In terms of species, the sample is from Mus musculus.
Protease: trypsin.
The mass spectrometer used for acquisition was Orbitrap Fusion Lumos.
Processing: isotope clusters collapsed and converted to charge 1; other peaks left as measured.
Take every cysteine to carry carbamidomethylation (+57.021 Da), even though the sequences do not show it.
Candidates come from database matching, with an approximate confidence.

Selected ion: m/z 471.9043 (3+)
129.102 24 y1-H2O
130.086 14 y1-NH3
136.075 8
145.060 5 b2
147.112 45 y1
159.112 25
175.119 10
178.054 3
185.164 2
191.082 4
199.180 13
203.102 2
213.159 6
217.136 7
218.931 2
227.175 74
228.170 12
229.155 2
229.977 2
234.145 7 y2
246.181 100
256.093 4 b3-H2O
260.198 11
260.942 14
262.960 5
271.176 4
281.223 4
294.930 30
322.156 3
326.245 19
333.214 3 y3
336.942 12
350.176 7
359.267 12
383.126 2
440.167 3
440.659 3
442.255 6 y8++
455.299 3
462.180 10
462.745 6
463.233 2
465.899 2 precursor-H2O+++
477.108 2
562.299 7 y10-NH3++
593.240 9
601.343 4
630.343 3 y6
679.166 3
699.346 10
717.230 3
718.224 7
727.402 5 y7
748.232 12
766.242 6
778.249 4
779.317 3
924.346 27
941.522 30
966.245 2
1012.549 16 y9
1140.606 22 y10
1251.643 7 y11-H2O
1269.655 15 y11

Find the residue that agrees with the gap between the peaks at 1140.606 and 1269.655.
Between the peaks lies a gap of 129.049, matching glutamate (E), for which the residue mass is 129.043.

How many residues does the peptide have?
13 amino acid residues.

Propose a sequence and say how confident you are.
GSEQERPPEAVSK (prob. 0.99)

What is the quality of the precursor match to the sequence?
Taking 471.9038 as the calculated m/z, the error equals +1.1 ppm.